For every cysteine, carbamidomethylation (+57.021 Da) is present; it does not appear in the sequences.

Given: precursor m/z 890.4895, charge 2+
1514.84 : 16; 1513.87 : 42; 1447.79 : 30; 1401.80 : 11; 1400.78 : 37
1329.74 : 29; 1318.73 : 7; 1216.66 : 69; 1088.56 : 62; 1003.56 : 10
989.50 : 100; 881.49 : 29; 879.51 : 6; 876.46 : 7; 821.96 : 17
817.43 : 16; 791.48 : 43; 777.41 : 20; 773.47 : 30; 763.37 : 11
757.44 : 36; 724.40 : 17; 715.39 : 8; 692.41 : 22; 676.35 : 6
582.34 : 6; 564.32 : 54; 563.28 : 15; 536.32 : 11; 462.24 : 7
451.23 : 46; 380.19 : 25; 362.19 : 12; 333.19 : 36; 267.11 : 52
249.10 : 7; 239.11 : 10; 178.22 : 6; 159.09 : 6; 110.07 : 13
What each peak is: 333.19 -> y2, 462.24 -> y3, 563.28 -> y4, 777.41 -> y6, 989.50 -> y8, 1088.56 -> y9, 1216.66 -> y10, 1329.74 -> y11, 1400.78 -> y12, 1513.87 -> y13, 757.44 -> y13^2, 821.96 -> y14^2, 267.11 -> b2, 380.19 -> b3, 451.23 -> b4, 564.32 -> b5, 692.41 -> b6, 791.48 -> b7, 1003.56 -> b9, 1318.73 -> b12, 1447.79 -> b13, 724.40 -> b13^2, 817.43 -> b14^2, 249.10 -> b2-H2O, 362.19 -> b3-H2O, 773.47 -> b7-H2O, 715.39 -> b13-H2O^2, 239.11 -> a2, 536.32 -> a5, 881.49 -> prec-H2O^2, 110.07 -> immonium H, 159.09 -> immonium W
Candidates, best first:
1) HELAIKVPDTITEWK (99%)
Mods: none
Theoretical neutral mass: 1778.9567 Da
Share of listed intensity explained: 93%
Cleavages seen: 12 of 14
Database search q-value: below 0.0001
Order taken from the database: P8-D9, T10-I11

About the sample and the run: Enzyme used for proteolysis: trypsin. Spectra from Orbitrap Fusion Lumos, fragmentation method HCD.